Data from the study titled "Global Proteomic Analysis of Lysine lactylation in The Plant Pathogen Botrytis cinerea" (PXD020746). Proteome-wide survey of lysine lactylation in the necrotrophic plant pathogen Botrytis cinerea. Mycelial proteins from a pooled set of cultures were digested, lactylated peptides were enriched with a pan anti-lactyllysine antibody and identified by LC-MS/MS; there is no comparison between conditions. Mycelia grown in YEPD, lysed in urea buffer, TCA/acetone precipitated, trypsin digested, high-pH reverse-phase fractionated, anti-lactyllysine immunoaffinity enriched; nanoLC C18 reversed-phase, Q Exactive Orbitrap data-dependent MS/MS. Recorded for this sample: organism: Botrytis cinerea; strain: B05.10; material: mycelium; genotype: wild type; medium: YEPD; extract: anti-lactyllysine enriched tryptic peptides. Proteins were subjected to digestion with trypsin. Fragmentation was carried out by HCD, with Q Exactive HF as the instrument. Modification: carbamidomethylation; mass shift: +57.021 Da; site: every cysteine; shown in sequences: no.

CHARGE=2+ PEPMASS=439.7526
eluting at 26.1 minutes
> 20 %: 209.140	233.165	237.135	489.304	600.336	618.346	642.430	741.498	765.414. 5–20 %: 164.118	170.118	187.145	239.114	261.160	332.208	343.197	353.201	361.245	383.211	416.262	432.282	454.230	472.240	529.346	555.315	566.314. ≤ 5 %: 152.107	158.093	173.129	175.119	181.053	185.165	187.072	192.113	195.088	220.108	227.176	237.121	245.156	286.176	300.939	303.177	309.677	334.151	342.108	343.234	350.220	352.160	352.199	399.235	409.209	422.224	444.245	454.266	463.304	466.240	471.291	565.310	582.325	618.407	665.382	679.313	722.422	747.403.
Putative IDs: {"LFEGAK(+86.04)K": 0.70, "LFEGAKK(+86.04)": 0.20}
Observed mass: 877.491 Da
Peak assignments for the leading candidate: 187.072 = int EG; 233.165 = a2; 245.156 = y4++; 261.160 = b2; 286.176 = int AK(+86.04); 309.677 = y5++; 343.197 = int GAK(+86.04); 343.234 = y2-H2O; 361.245 = y2; 383.211 = y6++; 432.282 = y3; 471.291 = y4-H2O; 472.240 = int EGAK(+86.04); 489.304 = y4; 600.336 = y5-H2O; 618.346 = y5; 747.403 = y6-H2O; 765.414 = y6